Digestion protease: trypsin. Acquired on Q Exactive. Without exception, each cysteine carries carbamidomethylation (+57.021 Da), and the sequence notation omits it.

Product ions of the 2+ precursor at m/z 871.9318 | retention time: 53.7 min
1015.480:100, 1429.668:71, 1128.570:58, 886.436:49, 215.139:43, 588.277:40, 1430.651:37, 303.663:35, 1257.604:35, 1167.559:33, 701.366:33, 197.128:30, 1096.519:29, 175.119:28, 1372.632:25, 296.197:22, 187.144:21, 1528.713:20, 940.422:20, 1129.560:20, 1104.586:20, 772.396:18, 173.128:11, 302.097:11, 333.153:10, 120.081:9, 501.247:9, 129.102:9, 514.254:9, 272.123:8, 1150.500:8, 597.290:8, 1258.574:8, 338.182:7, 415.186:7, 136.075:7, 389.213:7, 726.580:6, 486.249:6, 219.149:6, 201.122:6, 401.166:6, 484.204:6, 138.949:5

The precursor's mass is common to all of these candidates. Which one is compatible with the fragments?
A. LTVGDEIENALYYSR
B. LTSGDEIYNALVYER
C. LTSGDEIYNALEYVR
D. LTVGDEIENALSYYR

Answer: D
Matched b and y ions: 13 for A, 4 for B, 4 for C and 15 for D.

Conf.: almost certain
Ion assignments: 175.12 (y1) | 338.18 (y2) | 501.25 (y3) | 588.28 (y4) | 701.37 (y5) | 772.40 (y6) | 886.44 (y7) | 1015.48 (y8) | 1128.57 (y9) | 1257.60 (y10) | 1372.63 (y11) | 1429.67 (y12) | 1528.71 (y13) | 215.14 (b2) | 486.25 (b5) | 197.13 (b2-H2O) | 296.20 (b3-H2O) | 597.29 (b6-H2O) | 187.14 (a2) | 173.13 (internal TV-CO) | 201.12 (internal TV) | 272.12 (internal VGD) | 302.10 (internal GDE) | 401.17 (internal VGDE) | 136.08 (imm. Y)